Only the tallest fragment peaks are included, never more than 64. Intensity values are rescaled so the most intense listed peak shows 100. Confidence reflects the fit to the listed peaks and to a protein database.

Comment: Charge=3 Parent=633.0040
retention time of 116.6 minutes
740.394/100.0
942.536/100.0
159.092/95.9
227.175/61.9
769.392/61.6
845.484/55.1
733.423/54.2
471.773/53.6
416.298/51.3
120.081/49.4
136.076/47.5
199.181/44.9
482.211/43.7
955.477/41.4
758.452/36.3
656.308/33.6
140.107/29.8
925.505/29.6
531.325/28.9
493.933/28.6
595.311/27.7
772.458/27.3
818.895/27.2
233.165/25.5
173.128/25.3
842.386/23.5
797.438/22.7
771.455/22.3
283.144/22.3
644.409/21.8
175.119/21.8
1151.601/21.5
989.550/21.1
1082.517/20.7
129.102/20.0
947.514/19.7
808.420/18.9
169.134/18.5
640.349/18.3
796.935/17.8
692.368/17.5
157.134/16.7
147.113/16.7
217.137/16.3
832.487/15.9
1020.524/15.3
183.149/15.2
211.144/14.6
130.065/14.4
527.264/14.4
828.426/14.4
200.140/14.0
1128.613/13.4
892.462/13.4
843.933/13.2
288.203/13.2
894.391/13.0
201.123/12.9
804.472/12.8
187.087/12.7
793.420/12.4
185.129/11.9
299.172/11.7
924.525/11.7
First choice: LPMNK[+56.0262]EWPSNLDLRK
Conf.: uncertain, 55%
Peak identities:
942.536	y8
159.092	imm W
769.392	b6
845.484	y7
471.773	y8++
416.298	y3
955.477	b7
758.452	y6
656.308	int. PMNK[+56.0262]E
925.505	y8-NH3
531.325	y4
595.311	y14+++
842.386	int. PMNK[+56.0262]EW
644.409	y5
129.102	y1-H2O
640.349	b5
147.113	y1
183.149	a2
211.144	b2
527.264	int. PMNK[+56.0262]
200.140	y3-NH3++
1128.613	y9
892.462	y14++
843.933	y13++
924.525	y8-H2O

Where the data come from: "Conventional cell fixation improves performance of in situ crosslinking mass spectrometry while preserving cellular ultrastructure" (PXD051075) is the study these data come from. The study's record names Escherichia coli and Homo sapiens. Recorded for this sample: strain: A549; material: cells; treatment: 4% formaldehyde fixation; dose: 1 mM labeling reagent; time: 30 min labeling; medium: Ham's F-12K with 10% FBS. The digest was prepared with trypsin. Setup: Orbitrap Eclipse, HCD.